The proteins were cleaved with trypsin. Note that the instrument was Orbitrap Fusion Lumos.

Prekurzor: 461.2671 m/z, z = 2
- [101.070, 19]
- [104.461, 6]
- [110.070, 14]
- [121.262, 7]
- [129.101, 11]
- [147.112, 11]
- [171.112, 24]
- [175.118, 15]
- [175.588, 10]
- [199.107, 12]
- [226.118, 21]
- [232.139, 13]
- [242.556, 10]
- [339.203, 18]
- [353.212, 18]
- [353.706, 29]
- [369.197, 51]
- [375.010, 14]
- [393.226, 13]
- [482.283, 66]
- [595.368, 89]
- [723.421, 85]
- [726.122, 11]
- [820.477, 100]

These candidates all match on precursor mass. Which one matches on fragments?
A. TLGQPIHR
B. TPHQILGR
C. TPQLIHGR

C. Looking at matched b and y ions, we get 2 for A, 5 for B and 8 for C.

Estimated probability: 99%
Peak labels: 175.118: y(1), 232.139: y(2), 369.197: y(3), 482.283: y(4), 595.368: y(5), 723.421: y(6), 820.477: y(7), 199.107: b(2), 353.706: y(6)-17^2, 171.112: a(2), 226.118: int. PQ, 339.203: int. PQL, 101.070: immonium Q, 110.070: immonium H